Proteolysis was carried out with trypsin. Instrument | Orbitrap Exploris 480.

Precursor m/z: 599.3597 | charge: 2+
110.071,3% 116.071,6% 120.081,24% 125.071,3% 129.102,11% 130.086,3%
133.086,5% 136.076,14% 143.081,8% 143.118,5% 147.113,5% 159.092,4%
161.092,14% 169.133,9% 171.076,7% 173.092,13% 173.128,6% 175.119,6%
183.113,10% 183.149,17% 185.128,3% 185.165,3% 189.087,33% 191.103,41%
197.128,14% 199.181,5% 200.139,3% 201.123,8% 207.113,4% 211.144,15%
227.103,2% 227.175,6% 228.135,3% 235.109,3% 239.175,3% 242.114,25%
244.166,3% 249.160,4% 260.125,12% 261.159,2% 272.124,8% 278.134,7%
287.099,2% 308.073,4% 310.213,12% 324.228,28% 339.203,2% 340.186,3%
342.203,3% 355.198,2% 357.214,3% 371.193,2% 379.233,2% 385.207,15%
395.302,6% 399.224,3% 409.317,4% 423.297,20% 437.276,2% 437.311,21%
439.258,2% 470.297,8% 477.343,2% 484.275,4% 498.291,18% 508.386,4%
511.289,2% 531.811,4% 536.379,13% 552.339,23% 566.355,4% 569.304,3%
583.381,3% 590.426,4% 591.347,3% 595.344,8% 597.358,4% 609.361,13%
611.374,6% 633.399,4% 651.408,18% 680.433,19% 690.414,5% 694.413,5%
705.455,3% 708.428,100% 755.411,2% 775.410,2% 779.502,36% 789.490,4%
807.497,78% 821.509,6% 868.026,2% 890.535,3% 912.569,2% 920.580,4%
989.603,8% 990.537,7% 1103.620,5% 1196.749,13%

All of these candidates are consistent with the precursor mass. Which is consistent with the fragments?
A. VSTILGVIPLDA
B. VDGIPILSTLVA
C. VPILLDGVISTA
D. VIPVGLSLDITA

Answer: C

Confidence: 0.99
Fragment annotation: b7 = 708.428; b8 = 807.497; y2 = 191.103; a8 = 779.502; int. PIL = 324.228; int. PILLD = 552.339; int. PILL = 437.311; b4 = 423.297; a7 = 680.433; b6 = 651.408; int. LDGV = 385.207; b2 = 197.128; y2-H2O = 173.092; b5 = 536.379; int. PILLDG = 609.361; y3-H2O = 260.125; b3 = 310.213; a2 = 169.133; b10-H2O = 989.603; int. DGV = 272.124; y3 = 278.134; a4 = 395.302; b7-H2O = 690.414; b8-H2O = 789.490; b6-H2O = 633.399; b9 = 920.580; a5 = 508.386; int. GVIS = 357.214; int. LLDG = 399.224; int. LLD = 342.203